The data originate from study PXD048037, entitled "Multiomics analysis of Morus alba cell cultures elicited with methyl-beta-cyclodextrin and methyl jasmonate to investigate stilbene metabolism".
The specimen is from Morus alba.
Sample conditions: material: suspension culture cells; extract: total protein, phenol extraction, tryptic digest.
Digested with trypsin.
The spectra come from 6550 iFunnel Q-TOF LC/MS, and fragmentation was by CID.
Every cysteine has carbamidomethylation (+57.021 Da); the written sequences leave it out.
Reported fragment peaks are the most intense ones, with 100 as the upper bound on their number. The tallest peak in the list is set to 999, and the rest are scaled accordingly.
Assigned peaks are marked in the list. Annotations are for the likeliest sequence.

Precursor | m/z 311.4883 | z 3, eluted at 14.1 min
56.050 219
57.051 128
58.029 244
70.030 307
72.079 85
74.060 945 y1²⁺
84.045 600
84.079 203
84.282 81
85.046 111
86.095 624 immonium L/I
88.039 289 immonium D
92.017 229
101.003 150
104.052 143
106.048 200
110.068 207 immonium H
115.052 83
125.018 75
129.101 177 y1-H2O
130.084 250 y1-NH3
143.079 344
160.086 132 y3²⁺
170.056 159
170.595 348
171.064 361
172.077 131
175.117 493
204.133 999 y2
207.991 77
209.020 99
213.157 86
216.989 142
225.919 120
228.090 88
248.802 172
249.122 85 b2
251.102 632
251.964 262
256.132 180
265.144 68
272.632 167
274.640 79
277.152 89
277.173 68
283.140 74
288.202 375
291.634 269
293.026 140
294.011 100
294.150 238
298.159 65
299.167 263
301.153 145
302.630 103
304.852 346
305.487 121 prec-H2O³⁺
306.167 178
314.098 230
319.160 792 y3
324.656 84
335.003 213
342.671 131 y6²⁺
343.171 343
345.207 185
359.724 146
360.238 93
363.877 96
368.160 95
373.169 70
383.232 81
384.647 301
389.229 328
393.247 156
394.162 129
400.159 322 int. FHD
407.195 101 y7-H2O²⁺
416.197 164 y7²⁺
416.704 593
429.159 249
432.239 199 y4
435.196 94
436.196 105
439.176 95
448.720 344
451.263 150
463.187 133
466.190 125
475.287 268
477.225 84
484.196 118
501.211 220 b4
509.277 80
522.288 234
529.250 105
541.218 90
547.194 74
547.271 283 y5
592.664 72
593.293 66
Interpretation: TFHDLN[Deamidated]GK
Reliability: 99%
Modified residues: deamidation on N6
Error: +3.3 ppm
Bond coverage: 7 of 7
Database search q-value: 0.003
Neutral mass: 931.443 Da